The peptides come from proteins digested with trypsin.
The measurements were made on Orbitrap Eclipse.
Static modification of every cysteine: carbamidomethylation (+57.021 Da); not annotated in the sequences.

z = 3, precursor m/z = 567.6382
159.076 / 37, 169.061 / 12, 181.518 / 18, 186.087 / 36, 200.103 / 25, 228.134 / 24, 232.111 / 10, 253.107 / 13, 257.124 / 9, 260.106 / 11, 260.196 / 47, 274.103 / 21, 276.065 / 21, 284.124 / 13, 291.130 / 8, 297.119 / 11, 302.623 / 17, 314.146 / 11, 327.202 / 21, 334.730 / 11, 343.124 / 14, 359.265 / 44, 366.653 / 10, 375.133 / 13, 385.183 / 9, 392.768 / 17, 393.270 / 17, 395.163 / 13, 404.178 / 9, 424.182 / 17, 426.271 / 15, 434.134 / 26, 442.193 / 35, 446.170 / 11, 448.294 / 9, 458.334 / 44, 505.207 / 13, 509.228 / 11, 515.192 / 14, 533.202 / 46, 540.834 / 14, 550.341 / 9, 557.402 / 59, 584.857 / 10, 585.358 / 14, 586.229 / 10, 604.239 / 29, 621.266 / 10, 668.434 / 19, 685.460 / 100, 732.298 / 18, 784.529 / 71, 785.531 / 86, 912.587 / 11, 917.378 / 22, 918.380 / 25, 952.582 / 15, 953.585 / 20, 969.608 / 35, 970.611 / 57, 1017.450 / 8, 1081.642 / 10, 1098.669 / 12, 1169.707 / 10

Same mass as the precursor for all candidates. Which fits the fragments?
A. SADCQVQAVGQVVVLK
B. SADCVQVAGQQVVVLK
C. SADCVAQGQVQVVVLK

The answer is C, SADCVAQGQVQVVVLK. Matching the b and y ions to the spectrum gives 9 for A, 10 for B and 17 for C.

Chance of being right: 99%
Identified fragments: b2 = 159.076 | internal QG = 186.087 | internal AQ = 200.103 | internal QV = 228.134 | internal CV-CO = 232.111 | internal AQG = 257.124 | internal CV = 260.106 | y2 = 260.196 | b3 = 274.103 | internal DC = 276.065 | internal QGQ = 314.146 | internal VQV = 327.202 | y3 = 359.265 | internal DCV = 375.133 | internal AQGQ = 385.183 | y7²⁺ = 392.768 | y7²⁺ iso1 = 393.270 | internal VQVV = 426.271 | b4 = 434.134 | internal ADCV = 446.170 | y4 = 458.334 | a5 = 505.207 | b5-H2O = 515.192 | b5 = 533.202 | y5 = 557.402 | y11²⁺ = 584.857 | y11²⁺ iso1 = 585.358 | b6-H2O = 586.229 | b6 = 604.239 | y6-NH3 = 668.434 | y6 = 685.460 | b7 = 732.298 | y7 = 784.529 | y8 = 912.587 | b9 = 917.378 | b9 iso1 = 918.380 | y9-NH3 = 952.582 | y9 = 969.608